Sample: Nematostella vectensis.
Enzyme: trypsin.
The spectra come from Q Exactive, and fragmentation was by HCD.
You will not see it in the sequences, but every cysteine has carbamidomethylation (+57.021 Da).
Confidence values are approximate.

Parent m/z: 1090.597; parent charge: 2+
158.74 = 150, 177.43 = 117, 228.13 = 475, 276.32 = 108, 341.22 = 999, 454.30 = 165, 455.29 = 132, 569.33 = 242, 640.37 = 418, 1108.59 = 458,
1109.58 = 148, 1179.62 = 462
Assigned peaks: 228.13 [b(2)]; 341.22 [b(3)]; 454.30 [b(4)]; 455.29 [internal ILLD]; 569.33 [b(5)]; 640.37 [b(6)]; 1108.59 [y(10)]; 1179.62 [y(11)]
Suggested sequence: (carb)-AILLDAFTIAGSDEVTFILK
Probability: 0.40